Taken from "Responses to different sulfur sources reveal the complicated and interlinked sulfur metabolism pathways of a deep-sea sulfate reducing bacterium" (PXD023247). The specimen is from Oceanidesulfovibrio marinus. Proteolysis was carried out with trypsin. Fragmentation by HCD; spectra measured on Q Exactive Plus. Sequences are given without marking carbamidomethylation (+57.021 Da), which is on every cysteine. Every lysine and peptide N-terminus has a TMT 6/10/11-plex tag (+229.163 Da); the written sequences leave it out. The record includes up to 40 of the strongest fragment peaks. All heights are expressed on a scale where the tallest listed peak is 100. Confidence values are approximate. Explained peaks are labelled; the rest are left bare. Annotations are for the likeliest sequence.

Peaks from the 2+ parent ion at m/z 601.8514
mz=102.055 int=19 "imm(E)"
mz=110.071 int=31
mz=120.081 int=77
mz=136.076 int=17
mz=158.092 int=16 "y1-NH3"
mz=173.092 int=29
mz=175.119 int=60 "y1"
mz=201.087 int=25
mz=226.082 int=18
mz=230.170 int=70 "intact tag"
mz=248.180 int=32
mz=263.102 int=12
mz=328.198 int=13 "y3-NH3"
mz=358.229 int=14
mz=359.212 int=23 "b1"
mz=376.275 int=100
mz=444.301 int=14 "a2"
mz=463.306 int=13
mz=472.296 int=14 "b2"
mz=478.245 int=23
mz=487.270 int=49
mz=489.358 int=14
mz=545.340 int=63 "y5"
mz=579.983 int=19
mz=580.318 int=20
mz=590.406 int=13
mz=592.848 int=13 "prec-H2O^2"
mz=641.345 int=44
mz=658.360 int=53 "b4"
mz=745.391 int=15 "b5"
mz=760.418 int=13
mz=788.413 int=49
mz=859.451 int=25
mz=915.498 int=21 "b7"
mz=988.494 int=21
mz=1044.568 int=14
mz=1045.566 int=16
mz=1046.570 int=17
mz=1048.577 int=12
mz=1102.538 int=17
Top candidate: ELADSLGLR
Confidence: 99%
Backbone bonds with an ion: 6 of 8
Neutral mass: 1201.688 Da
Stretches of unproven order: A3-D4, L6-G7